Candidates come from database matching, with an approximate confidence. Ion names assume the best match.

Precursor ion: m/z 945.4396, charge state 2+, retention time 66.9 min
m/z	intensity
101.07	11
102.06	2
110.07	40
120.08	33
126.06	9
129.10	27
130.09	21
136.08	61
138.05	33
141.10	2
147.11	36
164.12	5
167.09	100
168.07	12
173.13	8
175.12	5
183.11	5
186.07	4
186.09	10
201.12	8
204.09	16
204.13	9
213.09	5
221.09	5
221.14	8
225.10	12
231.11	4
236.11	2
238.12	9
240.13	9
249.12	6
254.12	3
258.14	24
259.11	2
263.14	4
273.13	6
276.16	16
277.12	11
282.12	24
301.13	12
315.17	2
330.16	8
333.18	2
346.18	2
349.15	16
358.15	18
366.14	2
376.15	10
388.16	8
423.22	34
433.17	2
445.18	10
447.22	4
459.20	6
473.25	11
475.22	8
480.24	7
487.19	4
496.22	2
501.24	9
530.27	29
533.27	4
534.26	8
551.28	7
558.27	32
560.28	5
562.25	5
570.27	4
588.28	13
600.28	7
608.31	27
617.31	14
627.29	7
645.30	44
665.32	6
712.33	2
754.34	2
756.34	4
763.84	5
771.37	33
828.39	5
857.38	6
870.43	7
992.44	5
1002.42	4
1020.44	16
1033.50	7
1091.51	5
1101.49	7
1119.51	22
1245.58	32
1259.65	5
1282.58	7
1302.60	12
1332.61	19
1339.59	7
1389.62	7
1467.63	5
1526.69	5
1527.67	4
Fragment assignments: 147.11 -> y(1) +K, 276.16 -> y(2) +E, 423.22 -> y(3) +F, 551.28 -> y(4) +Q, 608.31 -> y(5) +G, 771.37 -> y(6) +Y, 870.43 -> y(7) +V, 1033.50 -> y(8) +Y, 1245.58 -> y(10) +PD, 1332.61 -> y(11) +S, 1526.69 -> y(12) +H[Carbamidomethyl], 201.12 -> b(2) +VT, 558.27 -> b(4) +YH[Carbamidomethyl], 645.30 -> b(5) +S, 857.38 -> b(7) +PD, 1020.44 -> b(8) +Y, 1119.51 -> b(9) +V, 1282.58 -> b(10) +Y, 1339.59 -> b(11) +G, 129.10 -> y(1)-H2O, 130.09 -> y(1)-NH3, 258.14 -> y(2)-H2O, 533.27 -> y(4)-H2O, 534.26 -> y(4)-NH3, 754.34 -> y(6)-NH3, 183.11 -> b(2)-H2O, 346.18 -> b(3)-H2O, 627.29 -> b(5)-H2O, 1101.49 -> b(9)-H2O, 173.13 -> a(2), 530.27 -> a(4), 617.31 -> a(5), 992.44 -> a(8), 1091.51 -> a(9), 186.09 -> internal GQ, 213.09 -> internal PD, 221.09 -> internal YG, 249.12 -> internal FE-CO, 254.12 -> internal H[Carbamidomethyl]S-CO, 259.11 -> internal FE-H2O, 263.14 -> internal YV, 277.12 -> internal FE, 282.12 -> internal H[Carbamidomethyl]S, 330.16 -> internal YH[Carbamidomethyl]-CO, 349.15 -> internal YGQ, 358.15 -> internal YH[Carbamidomethyl], 376.15 -> internal PDY, 445.18 -> internal YH[Carbamidomethyl]S, 459.20 -> internal TYH[Carbamidomethyl], 475.22 -> internal PDYV, 496.22 -> internal YGQF, 101.07 -> immonium Q, 102.06 -> immonium E, 110.07 -> immonium H, 120.08 -> immonium F, 136.08 -> immonium Y
Top candidate: VTYH[Carbamidomethyl]SPDYVYGQFEK
Probability: 75%
Alternatives: none of these 25%
Neutral mass: 1888.865 Da

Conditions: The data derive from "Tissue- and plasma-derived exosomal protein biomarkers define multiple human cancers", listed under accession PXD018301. The study covers Homo sapiens and Mus musculus. Experimental condition: strain: Pan02 (pancreatic cancer cell line); material: exosomes from cell culture supernatant; extract: sequential ultracentrifugation, tryptic digest. Enzyme used for proteolysis: trypsin. Note that fragmentation was by HCD.